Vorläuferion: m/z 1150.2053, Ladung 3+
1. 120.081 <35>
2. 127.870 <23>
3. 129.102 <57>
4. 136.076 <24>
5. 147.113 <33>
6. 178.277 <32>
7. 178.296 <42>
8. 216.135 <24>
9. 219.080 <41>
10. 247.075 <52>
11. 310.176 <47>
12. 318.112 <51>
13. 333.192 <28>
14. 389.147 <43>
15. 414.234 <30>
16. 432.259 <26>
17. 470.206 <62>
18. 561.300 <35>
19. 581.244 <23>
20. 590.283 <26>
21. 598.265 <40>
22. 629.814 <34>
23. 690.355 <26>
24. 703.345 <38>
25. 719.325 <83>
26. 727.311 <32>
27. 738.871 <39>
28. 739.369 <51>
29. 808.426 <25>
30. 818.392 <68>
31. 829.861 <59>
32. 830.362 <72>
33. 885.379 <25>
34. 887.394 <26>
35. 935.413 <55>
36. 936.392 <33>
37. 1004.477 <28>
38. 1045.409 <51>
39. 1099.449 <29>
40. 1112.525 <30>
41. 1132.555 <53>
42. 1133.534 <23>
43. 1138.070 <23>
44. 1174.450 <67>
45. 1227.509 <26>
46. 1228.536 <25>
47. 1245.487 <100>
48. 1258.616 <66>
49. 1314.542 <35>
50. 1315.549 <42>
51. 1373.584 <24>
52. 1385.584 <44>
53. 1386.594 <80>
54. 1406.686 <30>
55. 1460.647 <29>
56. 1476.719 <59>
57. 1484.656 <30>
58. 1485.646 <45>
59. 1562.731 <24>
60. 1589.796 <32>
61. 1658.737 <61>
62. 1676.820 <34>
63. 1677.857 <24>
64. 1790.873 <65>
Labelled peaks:
y1 +K: 147.113
y2 +Y: 310.176
y3 +C(cam): 470.206
y4 +Q: 598.265
y5 +E: 727.311
y7 +SA: 885.379
y8 +C(cam): 1045.409
y9 +E: 1174.450
y10 +A: 1245.487
y11 +K: 1373.584
y14 +PTS: 1658.737
y14(2+): 829.861
b2 +DM: 247.075
b3 +A: 318.112
b4 +A: 389.147
b8: 935.413
b11 +PII: 1258.616
b11(2+): 629.814
b12(2+) +F: 703.345
b13 +A: 1476.719
b13(2+): 738.871
b14 +L: 1589.796
b15 +S: 1676.820
b16 +N: 1790.873
b21(2+): 1138.070
y1-H2O: 129.102
y4-NH3: 581.244
a2: 219.080
internal-SK: 216.135
internal-PTSK: 414.234
immonium F: 120.081
immonium Y: 136.076
b13(2+) 13C: 739.369
y14(2+) 13C: 830.362
Matches:
#1 DMAAFNERPIIFALSNPTSKAEC(cam)SAEQC(cam)YK	near certain, 99%
Modifications: carbamidomethylation on C23 and carbamidomethylation on C28; Chemical formula: C148H230N40O49S3; Intensity explained: 59%; Backbone bonds with an ion: 20 of 29; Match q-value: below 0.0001; From protein: NADP-dependent malic enzyme (Me1, P06801); Protein positions: 393-422; Taxon: Mus musculus; Measured neutral mass: 3447.594 Da; Residues the ladder does not order: D1-M2, F5-R8, P9-I11, P17-S19, S24-A25

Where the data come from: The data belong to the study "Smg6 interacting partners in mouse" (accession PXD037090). Sample organism: Mus musculus. Sample details: material: chromatoid body from testis; genotype: Smg6 germ-cell conditional knockout (Ngn3-Cre); extract: DDX4 immunoprecipitation (chromatoid body isolation). The proteins were cleaved with trypsin. Fragmentation by HCD; spectra measured on LTQ Orbitrap Elite.